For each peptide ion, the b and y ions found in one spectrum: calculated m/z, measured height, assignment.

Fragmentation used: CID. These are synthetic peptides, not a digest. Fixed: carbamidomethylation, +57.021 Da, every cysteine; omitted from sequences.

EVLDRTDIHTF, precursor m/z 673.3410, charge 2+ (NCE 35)
> 267.134 68 (y2+);
> 342.202 17 (b3+);
> 357.693 17 (b6++);
> 404.193 68 (y3+);
> 415.206 34 (b7++);
> 445.230 34 (y7++);
> 471.748 51 (b8++);
> 502.743 17 (y8++);
> 517.277 271 (y4+);
> 540.278 372 (b9++);
> 559.285 102 (y9++);
> 590.801 999 (b10++);
> 608.820 68 (y10++);
> 613.330 68 (b5+);
> 632.304 68 (y5+);
> 714.378 17 (b6+);
> 733.352 34 (y6+);
> 829.405 406 (b7+);
> 889.453 51 (y7+);
> 942.489 203 (b8+);
> 1079.548 68 (b9+);
> 1117.564 17 (y9+);
> 1180.596 34 (b10+)

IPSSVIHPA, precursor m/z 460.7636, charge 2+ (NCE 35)
> 187.108 100 (y2+);
> 211.144 60 (b2+);
> 298.176 10 (b3+);
> 312.179 70 (y6++);
> 324.167 20 (y3+);
> 355.695 10 (y7++);
> 367.713 20 (b7++);
> 385.208 20 (b4+);
> 404.222 999 (y8++);
> 416.240 10 (b8++);
> 437.251 60 (y4+);
> 484.277 20 (b5+);
> 536.319 30 (y5+);
> 597.361 10 (b6+);
> 623.351 40 (y6+);
> 710.383 180 (y7+);
> 734.420 100 (b7+);
> 807.436 70 (y8+)

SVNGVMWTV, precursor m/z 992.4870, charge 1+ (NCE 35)
> 457.241 50 (b5+);
> 536.254 140 (y4+);
> 588.281 290 (b6+);
> 635.322 20 (y5+);
> 692.344 20 (y6+);
> 774.360 380 (b7+);
> 806.387 270 (y7+);
> 875.408 999 (b8+);
> 905.455 50 (y8+)

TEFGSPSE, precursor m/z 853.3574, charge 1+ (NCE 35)
> 332.145 889 (y3+);
> 378.166 30 (b3+);
> 419.177 140 (y4+);
> 476.199 160 (y5+);
> 522.219 450 (b5+);
> 619.272 50 (b6+);
> 623.267 999 (y6+);
> 706.304 150 (b7+);
> 752.310 10 (y7+)